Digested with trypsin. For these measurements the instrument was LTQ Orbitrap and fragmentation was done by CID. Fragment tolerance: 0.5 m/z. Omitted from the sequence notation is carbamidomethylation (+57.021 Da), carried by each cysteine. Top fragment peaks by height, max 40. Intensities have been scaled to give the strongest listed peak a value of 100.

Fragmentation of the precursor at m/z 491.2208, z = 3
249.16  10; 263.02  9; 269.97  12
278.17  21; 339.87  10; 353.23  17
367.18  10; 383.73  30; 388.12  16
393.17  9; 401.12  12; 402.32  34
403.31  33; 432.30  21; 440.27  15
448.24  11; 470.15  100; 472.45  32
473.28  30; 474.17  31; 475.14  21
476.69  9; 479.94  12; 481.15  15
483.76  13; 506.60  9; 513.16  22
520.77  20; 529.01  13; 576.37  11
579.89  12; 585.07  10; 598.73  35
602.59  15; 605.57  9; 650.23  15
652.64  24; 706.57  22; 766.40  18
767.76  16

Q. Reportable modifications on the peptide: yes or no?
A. Yes, the peptide carries oxidation on M1.

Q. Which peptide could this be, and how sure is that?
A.
  M[Oxidation]DDKTVNYGQER, high, 95%

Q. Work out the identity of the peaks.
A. 432.30 is y3 +QER, 652.64 is y5 +YG, 766.40 is y6 +N, 383.73 is y6 2+, 605.57 is y10 2+, 263.02 is b2 +M[Oxidation]D, 706.57 is b6, 520.77 is b9 2+ +NYG, 585.07 is b10 2+ +Q

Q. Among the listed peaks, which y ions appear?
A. y3, y5, y6 and y10.

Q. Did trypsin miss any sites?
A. 1 (after K4).

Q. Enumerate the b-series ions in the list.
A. b2, b6, b9 and b10.